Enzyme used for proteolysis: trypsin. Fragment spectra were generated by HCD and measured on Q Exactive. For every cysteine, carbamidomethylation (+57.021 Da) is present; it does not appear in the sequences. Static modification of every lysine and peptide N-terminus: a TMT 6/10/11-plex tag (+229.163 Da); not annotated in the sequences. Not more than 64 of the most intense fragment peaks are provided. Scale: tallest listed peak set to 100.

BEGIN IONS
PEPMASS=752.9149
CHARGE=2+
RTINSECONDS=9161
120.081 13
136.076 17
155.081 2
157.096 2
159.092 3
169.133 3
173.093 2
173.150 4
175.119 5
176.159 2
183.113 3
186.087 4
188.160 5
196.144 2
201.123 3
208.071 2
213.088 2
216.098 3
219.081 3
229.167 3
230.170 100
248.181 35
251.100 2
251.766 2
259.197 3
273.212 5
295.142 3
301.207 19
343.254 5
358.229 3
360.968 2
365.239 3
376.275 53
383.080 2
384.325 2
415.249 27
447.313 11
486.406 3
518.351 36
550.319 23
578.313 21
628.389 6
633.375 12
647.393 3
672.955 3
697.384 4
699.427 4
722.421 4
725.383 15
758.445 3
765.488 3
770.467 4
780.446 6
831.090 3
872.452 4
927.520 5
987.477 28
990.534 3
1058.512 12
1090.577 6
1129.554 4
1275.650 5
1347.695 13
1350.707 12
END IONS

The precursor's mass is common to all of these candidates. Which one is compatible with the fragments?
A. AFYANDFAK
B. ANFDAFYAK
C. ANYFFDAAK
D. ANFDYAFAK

C, namely ANYFFDAAK.

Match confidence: 0.99
Peak assignments: y1 376.275; y2 447.313; y3 518.351; y4 633.375; y5 780.446; y6 927.520; y7 1090.577; b1 301.207; b2 415.249; b3 578.313; b4 725.383; b5 872.452; b6 987.477; b7 1058.512; b8 1129.554; a1 273.212; a3 550.319; a4 697.384; int(FF) 295.142; immonium F 120.081; immonium Y 136.076; intact tag 230.170